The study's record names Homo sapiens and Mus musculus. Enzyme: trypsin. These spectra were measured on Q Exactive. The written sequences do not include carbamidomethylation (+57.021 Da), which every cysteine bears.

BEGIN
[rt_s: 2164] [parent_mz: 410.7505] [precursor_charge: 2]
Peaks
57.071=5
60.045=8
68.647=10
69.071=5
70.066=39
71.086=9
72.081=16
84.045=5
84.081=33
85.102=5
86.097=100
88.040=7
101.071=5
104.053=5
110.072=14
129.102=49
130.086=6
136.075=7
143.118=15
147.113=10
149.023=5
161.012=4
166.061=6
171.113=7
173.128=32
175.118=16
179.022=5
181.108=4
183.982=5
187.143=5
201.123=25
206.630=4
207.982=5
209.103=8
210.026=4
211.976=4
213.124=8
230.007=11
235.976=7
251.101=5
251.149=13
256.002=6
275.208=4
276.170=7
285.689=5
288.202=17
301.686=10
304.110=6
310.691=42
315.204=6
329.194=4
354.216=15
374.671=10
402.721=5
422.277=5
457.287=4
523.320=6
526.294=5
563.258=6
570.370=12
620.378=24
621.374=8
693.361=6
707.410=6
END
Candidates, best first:
* ISPTFKK | confident
Modified residues: none
Calculated monoisotopic mass: 819.4854 Da
Error: +1.2 ppm
Matched intensity: 54%
Backbone bonds with an ion: 6 of 6
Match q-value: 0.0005
Neutral mass: 819.486 Da
Order not shown by the fragments: none
Assignments: 86.097 -> imm(L/I) | 129.102 -> y1-H2O+ | 310.691 -> y5++ | 70.066 -> imm(P) | 84.081 -> imm(K-NH3) | 173.128 -> a2+ | 201.123 -> b2+ | 620.378 -> y5+ | 147.113 -> y1+ | 301.686 -> y5-H2O++ | 60.045 -> imm(S) | 276.170 -> int. FK | 130.086 -> y1-NH3+ | 707.410 -> y6+ | 523.320 -> y4+ | 422.277 -> y3+ | 275.208 -> y2+